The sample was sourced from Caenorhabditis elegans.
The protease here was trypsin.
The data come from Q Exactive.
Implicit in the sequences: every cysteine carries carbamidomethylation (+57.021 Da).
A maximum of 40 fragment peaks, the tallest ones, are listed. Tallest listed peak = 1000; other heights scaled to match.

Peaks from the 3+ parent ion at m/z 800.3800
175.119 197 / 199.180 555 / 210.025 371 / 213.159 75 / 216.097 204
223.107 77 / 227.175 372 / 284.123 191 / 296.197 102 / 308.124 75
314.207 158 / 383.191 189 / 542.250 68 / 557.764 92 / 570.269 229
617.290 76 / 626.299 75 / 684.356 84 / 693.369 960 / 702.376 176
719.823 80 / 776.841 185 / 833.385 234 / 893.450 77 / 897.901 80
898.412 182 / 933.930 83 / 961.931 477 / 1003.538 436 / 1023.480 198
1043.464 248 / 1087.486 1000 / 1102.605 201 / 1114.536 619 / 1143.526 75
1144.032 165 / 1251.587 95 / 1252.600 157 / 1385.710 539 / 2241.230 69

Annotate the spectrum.
1114.536: y9
199.180: a2
961.931: y17 2+
227.175: b2
1043.464: y18 2+
833.385: y14 2+
570.269: y4
175.119: y1
776.841: y13 2+
1144.032: y20 2+ 13C
314.207: b3
296.197: b3-H2O
1251.587: y10
557.764: y9 2+
897.901: y15 2+
617.290: y10-H2O 2+
1143.526: y20 2+
626.299: y10 2+
308.124: int(SYG)

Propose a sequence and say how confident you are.
ILSYGAELDADHPGFKDMTYR
Probability: 0.99
Runners-up: none close